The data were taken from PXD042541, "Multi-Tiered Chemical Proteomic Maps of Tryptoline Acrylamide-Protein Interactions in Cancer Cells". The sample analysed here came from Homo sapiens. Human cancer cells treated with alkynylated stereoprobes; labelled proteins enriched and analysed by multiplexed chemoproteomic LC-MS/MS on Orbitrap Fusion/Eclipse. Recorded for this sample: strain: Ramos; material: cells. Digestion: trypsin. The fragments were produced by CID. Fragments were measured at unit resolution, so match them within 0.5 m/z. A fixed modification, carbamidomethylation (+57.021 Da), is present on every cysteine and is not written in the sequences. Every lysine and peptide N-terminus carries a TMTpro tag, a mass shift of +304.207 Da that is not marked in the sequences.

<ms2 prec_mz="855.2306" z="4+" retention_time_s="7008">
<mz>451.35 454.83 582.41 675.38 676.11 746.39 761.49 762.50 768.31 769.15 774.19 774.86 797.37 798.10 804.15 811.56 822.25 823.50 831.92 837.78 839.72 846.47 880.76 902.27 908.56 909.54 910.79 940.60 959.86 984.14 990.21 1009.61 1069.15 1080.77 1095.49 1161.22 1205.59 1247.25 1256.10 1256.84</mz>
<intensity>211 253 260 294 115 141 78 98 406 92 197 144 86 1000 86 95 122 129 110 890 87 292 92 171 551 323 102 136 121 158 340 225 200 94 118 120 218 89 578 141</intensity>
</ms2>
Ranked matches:
#1 DLLN[Deamidated]GVKPQDIDFATTATPTQMK - probable
Calculated monoisotopic mass: 3416.8683 Da
Precursor error: +7.3 ppm
Share of listed intensity explained: 39%
Bonds covered: 10 of 22
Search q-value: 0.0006
Source protein: CCA tRNA nucleotidyltransferase 1, mitochondrial (TRNT1, Q96Q11)
Organism: Homo sapiens
Measured neutral mass: 3416.893 Da
Order taken from the database: D1-N4, G5-K7, P8-I11, F13-T16, T20-Q21
Explained peaks: 451.35 y1 +K; 582.41 y2 +M; 811.56 y4 +TQ; 908.56 y5 +P; 454.83 y5(2+); 1009.61 y6 +T; 1080.77 y7 +A; 761.49 b4; 675.38 b7(2+) +GVK; 902.27 b11(2+); 959.86 b12(2+) +D; 1205.59 b17(2+); 1256.10 b18(2+) +T; 909.54 y5 isotope